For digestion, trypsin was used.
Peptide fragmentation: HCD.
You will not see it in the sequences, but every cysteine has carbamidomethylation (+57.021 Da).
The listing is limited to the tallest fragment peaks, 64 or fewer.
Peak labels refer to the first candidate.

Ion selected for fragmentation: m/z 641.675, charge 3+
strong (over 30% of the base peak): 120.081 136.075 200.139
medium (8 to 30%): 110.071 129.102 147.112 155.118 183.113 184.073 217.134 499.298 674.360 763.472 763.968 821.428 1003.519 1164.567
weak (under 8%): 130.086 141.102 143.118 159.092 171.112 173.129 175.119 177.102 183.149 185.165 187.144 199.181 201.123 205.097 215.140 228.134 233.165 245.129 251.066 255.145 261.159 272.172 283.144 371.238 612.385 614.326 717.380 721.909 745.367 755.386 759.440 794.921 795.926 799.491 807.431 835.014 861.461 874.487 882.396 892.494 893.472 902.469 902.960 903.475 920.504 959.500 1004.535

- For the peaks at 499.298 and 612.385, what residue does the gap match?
  Gap of 113.087 observed, consistent with residue mass 113.084 for leucine or isoleucine (L/I).

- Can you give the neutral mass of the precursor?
  It comes to 1922.003 Da, via (m/z − 1.00728) × 3.

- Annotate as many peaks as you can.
  120.081 is imm(F), 175.119 is y1, 255.145 is y2-NH3, 272.172 is y2, 371.238 is y3, 499.298 is y4, 612.385 is y5, 674.360 is b6, 759.440 is y6, 821.428 is b7, 874.487 is y7, 903.475 is b8-NH3, 920.504 is b8, 1003.519 is y8, 1164.567 is b10

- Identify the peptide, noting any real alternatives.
  ARGFLEFVEDFIQVPR
Match probability: 0.99

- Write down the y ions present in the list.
  y1, y2, y3, y4, y5, y6, y7 and y8.